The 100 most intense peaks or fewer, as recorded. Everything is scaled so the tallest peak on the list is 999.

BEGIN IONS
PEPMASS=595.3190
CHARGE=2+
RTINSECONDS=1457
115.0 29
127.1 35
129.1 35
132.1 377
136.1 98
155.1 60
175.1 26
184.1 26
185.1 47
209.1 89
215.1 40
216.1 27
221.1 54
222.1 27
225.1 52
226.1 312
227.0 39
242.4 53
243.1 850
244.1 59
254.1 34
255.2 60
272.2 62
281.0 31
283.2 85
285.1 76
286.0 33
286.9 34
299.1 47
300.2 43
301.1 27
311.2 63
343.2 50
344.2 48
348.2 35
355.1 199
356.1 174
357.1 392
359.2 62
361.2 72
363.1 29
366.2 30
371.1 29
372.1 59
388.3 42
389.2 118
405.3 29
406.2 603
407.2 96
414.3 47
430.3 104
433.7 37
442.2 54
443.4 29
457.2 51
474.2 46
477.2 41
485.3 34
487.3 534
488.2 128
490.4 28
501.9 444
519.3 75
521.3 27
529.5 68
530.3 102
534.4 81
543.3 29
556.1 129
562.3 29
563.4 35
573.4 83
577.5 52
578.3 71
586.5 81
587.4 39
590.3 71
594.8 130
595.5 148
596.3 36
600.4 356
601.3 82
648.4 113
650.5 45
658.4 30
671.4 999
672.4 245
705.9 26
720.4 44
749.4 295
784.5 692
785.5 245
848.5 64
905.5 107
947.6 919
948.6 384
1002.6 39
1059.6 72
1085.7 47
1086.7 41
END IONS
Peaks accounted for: 175.1 is y(1), 272.2 is y(2), 359.2 is y(3), 430.3 is y(4), 487.3 is y(5), 600.4 is y(6), 671.4 is y(7), 784.5 is y(8), 947.6 is y(9), 243.1 is b(2), 406.2 is b(3), 519.3 is b(4), 590.3 is b(5), 255.2 is y(2)-17, 225.1 is b(2)-18, 226.1 is b(2)-17, 388.3 is b(3)-18, 389.2 is b(3)-17, 573.4 is b(5)-17, 215.1 is a(2), 562.3 is a(5), 586.5 is parent-18(2+), 136.1 is immonium Y, 407.2 is b(3)+i, 488.2 is y(5)+i, 601.3 is y(6)+i, 672.4 is y(7)+i, 785.5 is y(8)+i, 948.6 is y(9)+i
Proposed sequence: NQYIALGASPR
P(correct): 99%
Molecular formula: C52H84N16O16; Calculated monoisotopic mass: 1188.6251 Da; Precursor mass error: -1.4 ppm; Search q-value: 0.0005; Protein: ATPase associated with various cellular activities AAA_3 (Ccel_1709, B8I2R7); Taxon: Ruminiclostridium cellulolyticum

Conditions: Sample details: organism: Ruminiclostridium cellulolyticum + Desulfovibrio vulgaris + Methanospirillum hungatei + Methanosaeta concilii; strain: H10 + Hildenborough + JF-1 + GP6; material: cells (quad-culture cell pellet); medium: modified VM medium with 10 g/L cellulose. The peptides come from proteins digested with trypsin. Fragment spectra were generated by HCD and measured on LTQ Orbitrap Elite. Fragment masses are of low resolution, good to about 0.5 m/z.